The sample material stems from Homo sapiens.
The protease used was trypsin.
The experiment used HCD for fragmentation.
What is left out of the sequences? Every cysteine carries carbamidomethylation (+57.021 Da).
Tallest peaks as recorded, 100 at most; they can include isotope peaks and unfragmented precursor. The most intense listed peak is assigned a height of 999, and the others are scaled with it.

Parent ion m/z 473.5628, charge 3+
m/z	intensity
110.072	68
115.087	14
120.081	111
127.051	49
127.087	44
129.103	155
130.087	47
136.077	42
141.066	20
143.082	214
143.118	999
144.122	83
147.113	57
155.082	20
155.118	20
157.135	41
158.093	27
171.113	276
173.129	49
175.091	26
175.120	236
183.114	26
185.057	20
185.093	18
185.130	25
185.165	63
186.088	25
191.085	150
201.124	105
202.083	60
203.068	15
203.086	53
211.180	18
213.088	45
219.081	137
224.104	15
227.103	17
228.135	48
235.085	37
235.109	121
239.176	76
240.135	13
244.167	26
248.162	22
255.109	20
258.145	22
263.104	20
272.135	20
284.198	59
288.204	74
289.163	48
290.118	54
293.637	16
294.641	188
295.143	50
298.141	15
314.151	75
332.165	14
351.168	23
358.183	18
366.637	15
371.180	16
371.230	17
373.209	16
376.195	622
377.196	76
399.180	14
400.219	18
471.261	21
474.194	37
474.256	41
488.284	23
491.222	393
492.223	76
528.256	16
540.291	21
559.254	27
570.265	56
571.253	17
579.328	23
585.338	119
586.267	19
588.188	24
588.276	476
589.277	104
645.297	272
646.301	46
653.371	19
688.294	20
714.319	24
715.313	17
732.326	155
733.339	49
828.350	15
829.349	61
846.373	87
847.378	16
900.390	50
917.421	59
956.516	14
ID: GILSMANSGPN[+0.9840]SNR
Estimated probability: 0.99
Intensity explained: 72% | Protein match: RING-type E3 ubiquitin-protein ligase PPIL2 (PPIL2, Q13356) | Protein positions: 364-377 | Protein's organism: Homo sapiens | Precursor neutral mass: 1417.667 Da | Order not shown by the fragments: G1-I2, M5-A6
Labelled peaks: 127.09 is internal GP-CO | 143.12 is a(2) | 144.12 is a(2) 13C | 155.08 is internal GP | 158.09 is y(1)-NH3 | 171.11 is b(2) | 173.13 is internal LS-CO | 175.09 is internal MA-CO | 175.12 is y(1) | 183.11 is internal LS-H2O | 185.06 is internal N[+0.9840]S-H2O | 185.09 is internal PN[+0.9840]-CO | 186.09 is internal AN | 191.09 is internal SM-CO | 201.12 is internal LS | 202.08 is internal NS | 203.07 is internal N[+0.9840]S | 203.09 is internal MA | 213.09 is internal PN[+0.9840] | 219.08 is internal SM | 272.14 is y(2)-NH3 | 284.20 is b(3) | 289.16 is y(2) | 290.12 is internal SMA | 294.64 is y(5)²⁺ | 295.14 is y(5)²⁺ 13C | 314.15 is y(6)-H2O²⁺ | 332.17 is internal LSM | 358.18 is y(3)-H2O | 371.23 is b(4) | 376.20 is y(3) | 377.20 is y(3) 13C | 491.22 is y(4) | 492.22 is y(4) 13C | 570.27 is y(5)-H2O | 571.25 is y(5)-NH3 | 588.28 is y(5) | 589.28 is y(5) 13C | 645.30 is y(6) | 646.30 is y(6) 13C | 714.32 is y(7)-H2O | 732.33 is y(7) | 829.35 is y(8)-NH3 | 846.37 is y(8) | 847.38 is y(8) 13C | 900.39 is y(9)-NH3